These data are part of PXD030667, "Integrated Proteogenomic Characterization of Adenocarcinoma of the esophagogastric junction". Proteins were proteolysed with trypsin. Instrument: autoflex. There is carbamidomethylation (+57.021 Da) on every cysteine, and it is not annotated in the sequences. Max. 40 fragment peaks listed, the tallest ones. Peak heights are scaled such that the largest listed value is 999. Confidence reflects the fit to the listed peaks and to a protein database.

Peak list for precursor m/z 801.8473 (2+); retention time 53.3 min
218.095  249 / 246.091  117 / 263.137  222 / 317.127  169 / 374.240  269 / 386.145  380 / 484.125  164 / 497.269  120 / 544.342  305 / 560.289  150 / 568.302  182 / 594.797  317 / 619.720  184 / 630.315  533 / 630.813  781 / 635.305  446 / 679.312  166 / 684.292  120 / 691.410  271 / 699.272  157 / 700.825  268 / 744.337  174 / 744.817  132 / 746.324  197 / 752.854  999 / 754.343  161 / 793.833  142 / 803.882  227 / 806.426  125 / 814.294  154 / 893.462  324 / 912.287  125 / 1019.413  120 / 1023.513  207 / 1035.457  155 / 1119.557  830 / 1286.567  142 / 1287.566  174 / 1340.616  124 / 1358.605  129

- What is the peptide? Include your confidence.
  NMAS(+79.97)PESDFGINLK (99%)

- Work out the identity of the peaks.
  752.85 precursor-H3PO4++, 1119.56 y10, 630.81 y12-H3PO4++ isotope, 630.32 y12-H3PO4++, 386.15 b4-H3PO4, 893.46 y8, 594.80 y11-H3PO4++, 544.34 y5, 691.41 y6, 374.24 y3, 218.10 a2, 1287.57 y11 isotope, 317.13 b3, 679.31 y12++, 484.13 b4, 699.27 b7-H3PO4, 814.29 b8-H3PO4, 560.29 y10++, 1286.57 y11, 744.82 y13++, 1358.61 b13-H3PO4, 806.43 y7, 912.29 b8, 246.09 b2

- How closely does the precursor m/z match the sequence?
  By calculation the m/z is 801.8471, which means an error of +0.2 ppm.

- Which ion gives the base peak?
  The peak at m/z 752.854 is assigned to precursor-H3PO4++, which represents the whole peptide after loss of phosphoric acid.